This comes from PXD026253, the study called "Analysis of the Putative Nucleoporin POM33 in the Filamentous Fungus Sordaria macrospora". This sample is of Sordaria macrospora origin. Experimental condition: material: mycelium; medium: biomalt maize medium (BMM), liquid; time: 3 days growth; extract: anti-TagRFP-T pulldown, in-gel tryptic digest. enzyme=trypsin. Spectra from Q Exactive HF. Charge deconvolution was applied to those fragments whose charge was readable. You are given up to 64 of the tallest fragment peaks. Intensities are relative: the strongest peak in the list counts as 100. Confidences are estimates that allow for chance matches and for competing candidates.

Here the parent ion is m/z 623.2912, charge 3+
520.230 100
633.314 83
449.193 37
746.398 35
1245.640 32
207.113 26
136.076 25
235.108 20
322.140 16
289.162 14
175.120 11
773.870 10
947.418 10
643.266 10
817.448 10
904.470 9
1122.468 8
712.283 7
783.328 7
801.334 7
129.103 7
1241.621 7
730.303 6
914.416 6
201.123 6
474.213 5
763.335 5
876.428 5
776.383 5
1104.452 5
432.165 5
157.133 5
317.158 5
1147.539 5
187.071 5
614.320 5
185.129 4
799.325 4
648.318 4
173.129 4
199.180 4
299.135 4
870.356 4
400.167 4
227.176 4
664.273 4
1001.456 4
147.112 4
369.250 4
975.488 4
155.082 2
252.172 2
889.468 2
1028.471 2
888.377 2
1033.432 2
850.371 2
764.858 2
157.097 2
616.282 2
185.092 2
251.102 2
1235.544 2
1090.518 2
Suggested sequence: AYSPGGSTGGESALLAC(+57.02)GGR (confidence 99%)
Modified residues: carbamidomethylation on C17
Chemical formula: C76H122N24O29S
Calculated monoisotopic mass: 1866.8530 Da
Intensity explained: 73%
Bonds covered: 12 of 19
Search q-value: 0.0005
From protein: amidase (SMACR_01628, A0A8S8ZWM5)
Taxon: Sordaria macrospora
Neutral mass: 1866.852 Da
Order not fixed by the main ion series: A1-Y2, P4-T8, G10-E11
Marked peaks: {"520.230": "y5", "633.314": "y6", "449.193": "y4", "746.398": "y7", "207.113": "a2", "136.076": "Y immonium", "235.108": "b2", "322.140": "b3", "289.162": "y3", "175.120": "y1", "773.870": "y17^2", "817.448": "y8", "904.470": "y9", "1122.468": "b13", "1104.452": "b13-H2O", "432.165": "y4-NH3", "157.133": "internal AL-CO", "317.158": "y6^2", "1147.539": "y12", "187.071": "internal GE", "185.129": "internal AL", "199.180": "internal LL-CO", "299.135": "internal SPGG", "227.176": "internal LL", "369.250": "internal ALLA", "155.082": "internal PG", "1033.432": "b12-H2O", "764.858": "y17-H2O^2", "157.097": "internal SP-CO", "616.282": "y6-NH3", "185.092": "internal SP", "251.102": "internal YS", "1235.544": "b14", "1090.518": "y11"}